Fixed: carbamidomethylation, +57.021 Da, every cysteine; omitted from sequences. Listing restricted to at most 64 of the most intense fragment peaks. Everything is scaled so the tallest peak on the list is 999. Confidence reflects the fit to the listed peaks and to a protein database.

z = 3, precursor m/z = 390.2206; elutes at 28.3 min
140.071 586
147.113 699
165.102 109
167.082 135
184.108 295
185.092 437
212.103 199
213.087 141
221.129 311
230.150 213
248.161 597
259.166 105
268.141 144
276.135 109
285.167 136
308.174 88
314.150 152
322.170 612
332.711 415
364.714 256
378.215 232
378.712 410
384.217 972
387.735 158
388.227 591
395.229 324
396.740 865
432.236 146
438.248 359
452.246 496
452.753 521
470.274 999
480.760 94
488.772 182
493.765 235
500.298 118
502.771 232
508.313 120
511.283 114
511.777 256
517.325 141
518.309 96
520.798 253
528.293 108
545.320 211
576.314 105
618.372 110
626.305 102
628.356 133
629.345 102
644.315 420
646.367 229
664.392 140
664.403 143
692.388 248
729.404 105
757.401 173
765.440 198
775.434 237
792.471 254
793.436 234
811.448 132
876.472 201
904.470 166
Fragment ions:
y1	147.113
b2-H2O	212.103
b2-NH3	213.087
y2-H2O	230.150
y2	248.161
FQ internal	276.135
QR internal	285.167
b5-H2O^2	322.170
y5^2	332.711
b6-H2O^2	378.712
prec-H2O^3	384.217
y6-H2O^2	387.735
y6-NH3^2	388.227
y3	395.229
y6^2	396.740
FQR internal	432.236
b7-H2O^2	452.246
y7^2	470.274
b8-H2O^2	502.771
y4	508.313
b8^2	511.777
RIFT internal	518.309
y8^2	520.798
FQRI internal	545.320
b5-NH3	644.315
b6-NH3	757.401
y6	792.471
b7-NH3	904.470
Match: QTFQRIFTK
Probability correct: 0.99
Monoisotopic mass: 1167.6400 Da | Intensity explained: 59% | Species: Homo sapiens | Measured neutral mass: 1167.640 Da

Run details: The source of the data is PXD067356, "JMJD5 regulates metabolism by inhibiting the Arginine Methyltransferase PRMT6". The study's record names Homo sapiens and Mus musculus. The protease here was trypsin. The peptide ions were fragmented by HCD; the mass spectrometer was Orbitrap Fusion Lumos.